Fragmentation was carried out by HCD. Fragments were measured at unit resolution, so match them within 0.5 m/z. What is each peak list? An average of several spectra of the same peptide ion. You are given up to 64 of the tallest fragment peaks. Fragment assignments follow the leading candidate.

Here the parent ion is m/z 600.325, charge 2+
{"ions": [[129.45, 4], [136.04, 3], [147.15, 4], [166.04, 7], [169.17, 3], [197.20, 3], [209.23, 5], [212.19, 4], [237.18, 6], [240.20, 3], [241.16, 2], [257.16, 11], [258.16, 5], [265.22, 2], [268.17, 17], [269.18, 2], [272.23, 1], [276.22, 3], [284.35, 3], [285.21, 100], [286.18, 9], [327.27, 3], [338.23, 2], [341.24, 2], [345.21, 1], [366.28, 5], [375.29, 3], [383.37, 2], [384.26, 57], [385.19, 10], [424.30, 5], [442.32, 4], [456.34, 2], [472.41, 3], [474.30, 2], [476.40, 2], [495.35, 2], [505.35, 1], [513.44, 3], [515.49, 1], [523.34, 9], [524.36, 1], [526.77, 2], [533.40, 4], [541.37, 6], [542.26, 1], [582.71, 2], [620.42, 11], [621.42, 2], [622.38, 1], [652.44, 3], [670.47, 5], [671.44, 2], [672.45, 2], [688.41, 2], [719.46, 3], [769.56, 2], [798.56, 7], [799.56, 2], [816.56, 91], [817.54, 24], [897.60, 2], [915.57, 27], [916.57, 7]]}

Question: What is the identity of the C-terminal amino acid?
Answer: K = lysine.

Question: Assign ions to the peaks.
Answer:
y1 +K 147.15
y2 +E 276.22
y3 +V 375.29
y4 +T 476.40
y5 +G 533.40
y6 +S 620.42
y7 +V 719.46
y8 +P 816.56
y9 +V 915.57
b2 +FH 285.21
b3 +V 384.26
y8-H2O 798.56
y9-H2O 897.60
b2-NH3 268.17
b3-H2O 366.28
a2 257.16
b3 M+1 385.19
y6 M+1 621.42
y8 M+1 817.54
y9 M+1 916.57

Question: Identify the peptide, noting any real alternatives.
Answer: FHVPVSGTVEK
How sure: 99%